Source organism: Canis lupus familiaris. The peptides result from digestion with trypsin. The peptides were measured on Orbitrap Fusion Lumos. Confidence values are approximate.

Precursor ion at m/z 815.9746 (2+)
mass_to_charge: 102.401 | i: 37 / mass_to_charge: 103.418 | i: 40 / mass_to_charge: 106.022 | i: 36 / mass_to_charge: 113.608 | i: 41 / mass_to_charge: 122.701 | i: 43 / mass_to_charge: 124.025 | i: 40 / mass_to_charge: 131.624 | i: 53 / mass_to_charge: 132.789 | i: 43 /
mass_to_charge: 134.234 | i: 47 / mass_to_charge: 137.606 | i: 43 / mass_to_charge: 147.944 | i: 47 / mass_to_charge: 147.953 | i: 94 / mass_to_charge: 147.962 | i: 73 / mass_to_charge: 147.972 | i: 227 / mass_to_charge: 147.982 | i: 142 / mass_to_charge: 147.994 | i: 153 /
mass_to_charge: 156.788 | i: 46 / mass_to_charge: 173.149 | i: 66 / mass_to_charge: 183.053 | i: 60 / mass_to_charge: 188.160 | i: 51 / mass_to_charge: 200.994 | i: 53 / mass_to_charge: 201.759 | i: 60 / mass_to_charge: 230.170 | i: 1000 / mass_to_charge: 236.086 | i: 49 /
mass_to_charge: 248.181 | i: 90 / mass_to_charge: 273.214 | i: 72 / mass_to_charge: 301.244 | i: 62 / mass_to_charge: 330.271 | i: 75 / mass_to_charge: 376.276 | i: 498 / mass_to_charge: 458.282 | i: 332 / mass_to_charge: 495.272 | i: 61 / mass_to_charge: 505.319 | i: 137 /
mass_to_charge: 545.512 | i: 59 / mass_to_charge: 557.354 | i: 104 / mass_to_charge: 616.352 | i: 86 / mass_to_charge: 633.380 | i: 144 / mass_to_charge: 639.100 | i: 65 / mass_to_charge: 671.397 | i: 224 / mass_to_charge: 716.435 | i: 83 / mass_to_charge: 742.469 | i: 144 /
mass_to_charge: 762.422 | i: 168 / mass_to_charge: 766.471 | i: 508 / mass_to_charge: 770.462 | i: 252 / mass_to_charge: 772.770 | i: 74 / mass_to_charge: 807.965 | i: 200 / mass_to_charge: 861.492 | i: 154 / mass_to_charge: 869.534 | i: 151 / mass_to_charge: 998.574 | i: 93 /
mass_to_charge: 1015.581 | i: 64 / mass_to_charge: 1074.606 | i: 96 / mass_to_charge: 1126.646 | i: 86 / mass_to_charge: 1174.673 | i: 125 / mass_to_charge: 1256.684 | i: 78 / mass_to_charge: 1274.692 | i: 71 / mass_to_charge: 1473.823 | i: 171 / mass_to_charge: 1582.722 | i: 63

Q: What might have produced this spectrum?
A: {"(+229.16)-K(+100.02)VNVVEQEK(+229.16)": "good"}

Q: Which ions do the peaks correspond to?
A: y1 376.276; y2 505.319; y3 633.380; y4 762.422; y5 861.492; y7 1074.606; b1 458.282; b2 557.354; b3 671.397; b4 770.462; b5 869.534; b6 998.574; b7 1126.646; y3-NH3 616.352; a4 742.469; cleaved tag 230.170

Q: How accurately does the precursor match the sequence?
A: Referenced to the computed m/z of 815.9744, the error is +0.2 ppm.